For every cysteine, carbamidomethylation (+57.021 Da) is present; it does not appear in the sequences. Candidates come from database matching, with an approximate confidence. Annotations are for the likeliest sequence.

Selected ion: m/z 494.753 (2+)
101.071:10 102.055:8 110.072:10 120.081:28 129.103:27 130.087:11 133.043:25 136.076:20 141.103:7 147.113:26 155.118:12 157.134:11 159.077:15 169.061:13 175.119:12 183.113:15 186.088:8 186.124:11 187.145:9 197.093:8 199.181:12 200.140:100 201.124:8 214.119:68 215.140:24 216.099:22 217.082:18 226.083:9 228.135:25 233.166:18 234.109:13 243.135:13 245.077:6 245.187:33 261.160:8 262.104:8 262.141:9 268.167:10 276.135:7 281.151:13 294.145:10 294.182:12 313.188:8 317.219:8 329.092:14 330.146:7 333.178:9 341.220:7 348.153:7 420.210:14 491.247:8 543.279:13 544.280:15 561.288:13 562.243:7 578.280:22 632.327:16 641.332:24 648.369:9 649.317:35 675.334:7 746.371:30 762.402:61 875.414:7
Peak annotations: imm. E = 102.055, y1 = 175.119, a2 = 215.140, b2 = 243.135, y4 = 562.243, y5 = 675.334, y6 = 746.371, y7 = 875.414
Assignment: LEALEEER
Est. probability: 0.90
Modified residues: none
Formula: C41H69N11O17
Theoretical neutral mass: 987.4873 Da
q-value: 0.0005
Order not shown by the fragments: none

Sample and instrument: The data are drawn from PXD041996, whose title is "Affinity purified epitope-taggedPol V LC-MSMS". Sample species: Arabidopsis thaliana. Experimental condition: strain: T87 cell line; material: cultured cells; genotype: stably expressing 3xFLAG-10xHis-NRPE1 and GFP; extract: anti-FLAG affinity purified Pol V complex; medium: JPL3 medium. The peptides come from proteins digested with trypsin. Spectra were recorded on Q Exactive using HCD fragmentation.